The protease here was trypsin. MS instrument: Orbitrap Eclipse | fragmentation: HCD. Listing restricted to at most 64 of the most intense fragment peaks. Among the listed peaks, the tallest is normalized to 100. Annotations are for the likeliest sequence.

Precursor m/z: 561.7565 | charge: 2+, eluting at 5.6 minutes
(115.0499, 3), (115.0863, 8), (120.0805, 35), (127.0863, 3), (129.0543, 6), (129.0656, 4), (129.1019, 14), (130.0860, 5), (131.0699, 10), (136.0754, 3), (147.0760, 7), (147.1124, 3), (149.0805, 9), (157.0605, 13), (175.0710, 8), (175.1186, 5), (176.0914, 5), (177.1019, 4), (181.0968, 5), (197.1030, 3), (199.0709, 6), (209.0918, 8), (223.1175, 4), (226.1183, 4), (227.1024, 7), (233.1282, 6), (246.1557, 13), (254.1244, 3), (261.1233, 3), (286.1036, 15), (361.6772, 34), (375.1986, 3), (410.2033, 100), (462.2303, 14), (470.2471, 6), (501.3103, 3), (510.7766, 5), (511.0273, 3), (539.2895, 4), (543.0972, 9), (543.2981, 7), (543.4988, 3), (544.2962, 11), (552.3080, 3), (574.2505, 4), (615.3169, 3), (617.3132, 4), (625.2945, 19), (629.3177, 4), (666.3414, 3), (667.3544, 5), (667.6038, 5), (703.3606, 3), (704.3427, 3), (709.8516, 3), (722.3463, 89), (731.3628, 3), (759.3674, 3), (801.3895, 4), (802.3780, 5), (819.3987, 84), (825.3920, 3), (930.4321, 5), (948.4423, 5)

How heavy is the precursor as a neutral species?
Evaluating 2 × (m/z − 1.00728) gives 1121.498 Da.

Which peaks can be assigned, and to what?
136.0754,imm. Y
147.0760,a2
157.0605,b2-H2O
175.0710,b2
175.1186,y1
209.0918,internal EP-H2O
227.1024,internal EP
233.1282,internal PY-CO
246.1557,y2
261.1233,internal PY
286.1036,b3-H2O
361.6772,y6++
375.1986,y3
410.2033,y7++
462.2303,y4
574.2505,internal PPYSE
625.2945,y5
704.3427,y6-H2O
722.3463,y6
801.3895,y7-H2O
802.3780,y7-NH3
819.3987,y7
930.4321,y8-H2O
948.4423,y8

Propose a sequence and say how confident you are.
1. SSEPPYSEAR - 99%

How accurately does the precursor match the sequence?
We calculate m/z 561.7567, so the error is -0.4 ppm.

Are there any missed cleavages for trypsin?
None present.